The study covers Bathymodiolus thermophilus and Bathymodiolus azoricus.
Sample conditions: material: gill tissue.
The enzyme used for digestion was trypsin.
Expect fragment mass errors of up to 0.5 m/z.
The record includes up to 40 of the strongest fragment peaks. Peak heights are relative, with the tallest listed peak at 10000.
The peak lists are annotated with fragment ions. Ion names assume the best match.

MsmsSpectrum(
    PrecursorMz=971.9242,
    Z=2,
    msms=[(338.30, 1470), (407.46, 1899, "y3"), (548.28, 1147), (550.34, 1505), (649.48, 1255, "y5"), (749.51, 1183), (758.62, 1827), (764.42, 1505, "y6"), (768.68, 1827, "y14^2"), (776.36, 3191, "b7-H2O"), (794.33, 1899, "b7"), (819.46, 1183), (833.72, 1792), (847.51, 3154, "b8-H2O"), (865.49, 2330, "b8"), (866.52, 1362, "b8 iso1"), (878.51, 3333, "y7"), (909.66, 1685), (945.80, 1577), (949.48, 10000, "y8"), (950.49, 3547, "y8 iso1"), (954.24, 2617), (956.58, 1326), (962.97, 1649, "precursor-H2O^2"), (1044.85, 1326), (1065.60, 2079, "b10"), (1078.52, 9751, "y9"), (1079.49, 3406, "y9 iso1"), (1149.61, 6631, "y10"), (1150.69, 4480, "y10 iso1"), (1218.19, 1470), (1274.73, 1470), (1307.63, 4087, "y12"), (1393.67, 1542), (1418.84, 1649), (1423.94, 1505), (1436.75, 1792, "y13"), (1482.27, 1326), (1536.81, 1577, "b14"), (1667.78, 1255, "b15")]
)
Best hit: EFMVESAAEANDELMEK, probability 99%
Molecular formula: C81H127N19O32S2
Calculated monoisotopic mass: 1941.8336 Da
Intensity explained: 72%
Backbone bonds with an ion: 11 of 16
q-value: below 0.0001
Precursor neutral mass: 1941.834 Da
Order not shown by the fragments: E1-M3, S6-A7, E13-L14, E16-K17